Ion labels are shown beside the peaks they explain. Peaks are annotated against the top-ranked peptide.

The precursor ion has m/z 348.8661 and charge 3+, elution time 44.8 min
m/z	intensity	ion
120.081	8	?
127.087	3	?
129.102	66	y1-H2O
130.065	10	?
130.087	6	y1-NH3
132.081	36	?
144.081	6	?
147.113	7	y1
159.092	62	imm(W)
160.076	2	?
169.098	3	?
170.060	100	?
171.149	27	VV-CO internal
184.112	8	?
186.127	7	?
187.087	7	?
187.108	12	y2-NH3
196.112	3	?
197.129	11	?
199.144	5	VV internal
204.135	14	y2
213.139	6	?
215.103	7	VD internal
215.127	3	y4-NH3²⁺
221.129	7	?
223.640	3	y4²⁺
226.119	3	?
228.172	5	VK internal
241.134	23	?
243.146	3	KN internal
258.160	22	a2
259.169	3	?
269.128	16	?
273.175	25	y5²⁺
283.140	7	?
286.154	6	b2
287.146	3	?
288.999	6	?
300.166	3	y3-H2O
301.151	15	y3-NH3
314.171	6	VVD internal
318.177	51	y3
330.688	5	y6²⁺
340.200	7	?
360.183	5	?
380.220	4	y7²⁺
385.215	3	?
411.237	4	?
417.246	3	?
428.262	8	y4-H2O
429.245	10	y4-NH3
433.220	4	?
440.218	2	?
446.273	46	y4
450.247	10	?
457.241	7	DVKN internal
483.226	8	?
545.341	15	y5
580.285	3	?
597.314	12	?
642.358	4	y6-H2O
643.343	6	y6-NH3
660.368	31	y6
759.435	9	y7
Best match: WVVDVKNGK
Confidence: near certain
Also possible: none found
Monoisotopic mass: 1043.5764 Da | Bond coverage: 7 of 8 | Species: Homo sapiens | Precursor neutral mass: 1043.576 Da

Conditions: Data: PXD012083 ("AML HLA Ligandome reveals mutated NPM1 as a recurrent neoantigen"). The biological source of the sample is Homo sapiens. Conditions of this sample: clinical group: acute myeloid leukemia; extract: HLA-bound peptides (immunoprecipitation). The spectra come from peptides that were not subjected to protease digestion. The data were collected using HCD fragmentation.